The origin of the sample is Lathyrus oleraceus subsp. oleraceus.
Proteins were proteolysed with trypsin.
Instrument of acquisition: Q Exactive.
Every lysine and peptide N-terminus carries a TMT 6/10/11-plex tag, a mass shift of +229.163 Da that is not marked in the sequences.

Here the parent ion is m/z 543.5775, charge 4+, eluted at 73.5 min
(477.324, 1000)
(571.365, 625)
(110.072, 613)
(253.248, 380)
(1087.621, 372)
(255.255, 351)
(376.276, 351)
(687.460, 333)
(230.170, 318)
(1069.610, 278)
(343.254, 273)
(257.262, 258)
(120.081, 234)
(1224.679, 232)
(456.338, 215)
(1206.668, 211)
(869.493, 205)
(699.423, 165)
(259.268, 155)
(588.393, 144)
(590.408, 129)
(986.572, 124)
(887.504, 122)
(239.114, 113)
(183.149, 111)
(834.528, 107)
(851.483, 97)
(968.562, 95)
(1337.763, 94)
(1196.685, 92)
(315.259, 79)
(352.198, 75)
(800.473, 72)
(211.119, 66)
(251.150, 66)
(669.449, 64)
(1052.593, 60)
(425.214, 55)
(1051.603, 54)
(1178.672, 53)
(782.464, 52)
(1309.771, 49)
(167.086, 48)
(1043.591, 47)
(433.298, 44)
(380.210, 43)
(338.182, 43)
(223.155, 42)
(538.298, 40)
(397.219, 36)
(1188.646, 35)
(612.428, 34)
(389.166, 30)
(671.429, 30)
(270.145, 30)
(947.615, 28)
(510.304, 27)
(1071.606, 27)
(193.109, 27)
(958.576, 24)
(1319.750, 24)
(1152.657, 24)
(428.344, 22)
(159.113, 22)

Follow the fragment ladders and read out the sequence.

The precursor m/z of 543.5775 at charge 4+ translates to a neutral mass of 2170.281 Da.

y ions, from the C-terminus, starting at water plus a proton (19.018):
y1 376.276: +357.258 = K(+229.16)
y2 477.324: +101.048 = T
y3 590.408: +113.084 = L/I
y4 687.460: +97.052 = P
y5 834.528: +147.068 = F
y6 947.615: +113.087 = L/I
What is left from the last y ion to MH+: 1223.67 = residues not identified by this step

b series (read from the N-terminus; start 1.007, a proton):
b1 343.254: +342.247 = L/I with the terminal +229.16
b2 456.338: +113.084 = L/I
b3 571.365: +115.027 = D
b4 699.423: +128.058 = Q
b5 800.473: +101.050 = T
b6 887.504: +87.031 = S
b7 986.572: +99.068 = V
b8 1087.621: +101.049 = T
b9 1224.679: +137.058 = H
b10 1337.763: +113.084 = L/I

The peptide that matches is LLDQTSVTHLFPITK, with a calculated mass of 2170.277 Da. These steps cannot tell L from I.

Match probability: 0.99
Annotation: 376.276: y1 | 477.324: y2 | 590.408: y3 | 687.460: y4 | 834.528: y5 | 947.615: y6 | 343.254: b1 | 456.338: b2 | 571.365: b3 | 699.423: b4 | 800.473: b5 | 887.504: b6 | 986.572: b7 | 1087.621: b8 | 1224.679: b9 | 1337.763: b10 | 669.449: y4-H2O | 782.464: b5-H2O | 869.493: b6-H2O | 968.562: b7-H2O | 1069.610: b8-H2O | 1206.668: b9-H2O | 1319.750: b10-H2O | 315.259: a1 | 428.344: a2 | 671.429: a4 | 958.576: a7 | 1196.685: a9 | 1309.771: a10 | 211.119: internal TH-CO | 223.155: internal HL-CO | 239.114: internal TH | 251.150: internal HL | 338.182: internal VTH | 352.198: internal THL | 425.214: internal SVTH | 110.072: H immonium | 120.081: F immonium | 230.170: whole tag